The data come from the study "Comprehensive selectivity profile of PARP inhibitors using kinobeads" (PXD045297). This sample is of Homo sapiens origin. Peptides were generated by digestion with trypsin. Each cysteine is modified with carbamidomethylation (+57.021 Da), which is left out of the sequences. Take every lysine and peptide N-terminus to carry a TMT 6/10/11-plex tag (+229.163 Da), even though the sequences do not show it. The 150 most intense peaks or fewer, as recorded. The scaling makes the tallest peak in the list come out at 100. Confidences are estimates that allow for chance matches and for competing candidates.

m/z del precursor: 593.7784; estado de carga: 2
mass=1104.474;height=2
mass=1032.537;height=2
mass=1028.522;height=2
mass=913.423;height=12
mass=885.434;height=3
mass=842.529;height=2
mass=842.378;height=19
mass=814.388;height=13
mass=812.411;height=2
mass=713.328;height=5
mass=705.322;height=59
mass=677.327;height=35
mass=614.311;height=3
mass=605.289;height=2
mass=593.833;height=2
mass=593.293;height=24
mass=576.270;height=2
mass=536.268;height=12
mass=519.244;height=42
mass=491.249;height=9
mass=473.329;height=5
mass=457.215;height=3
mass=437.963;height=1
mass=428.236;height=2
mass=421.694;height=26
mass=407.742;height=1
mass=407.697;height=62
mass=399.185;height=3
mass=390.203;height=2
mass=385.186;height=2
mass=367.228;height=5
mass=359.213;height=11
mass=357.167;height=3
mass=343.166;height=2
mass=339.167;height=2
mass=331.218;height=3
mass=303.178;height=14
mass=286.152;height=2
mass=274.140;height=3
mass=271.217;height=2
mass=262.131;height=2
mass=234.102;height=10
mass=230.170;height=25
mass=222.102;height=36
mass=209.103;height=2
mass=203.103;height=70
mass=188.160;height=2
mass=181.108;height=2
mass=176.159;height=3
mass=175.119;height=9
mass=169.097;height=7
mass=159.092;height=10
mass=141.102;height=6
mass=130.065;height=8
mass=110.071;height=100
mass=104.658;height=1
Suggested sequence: ECWHAAPS (confidence 0.95)
PTMs: only the fixed ones
Elemental formula: C49[13C]4H76N13[15N]O15S
Precursor error: -1.5 ppm
Explained intensity: 65%
Bonds covered: 6 of 7
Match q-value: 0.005
Cleavage: one end was not made by the enzyme
Interpreted peaks:
* 110.071 = Imm-H
* 141.102 = internal AP-CO
* 159.092 = Imm-W
* 169.097 = internal AP
* 181.108 = internal HA-CO
* 203.103 = y2
* 209.103 = internal HA
* 230.170 = tag ion
* 274.140 = y3
* 331.218 = a1
* 359.213 = b1
* 421.694 = b4++
* 457.215 = b5++
* 491.249 = a2
* 519.244 = b2
* 677.327 = a3
* 705.322 = b3
* 814.388 = a4
* 842.378 = b4
* 913.423 = b5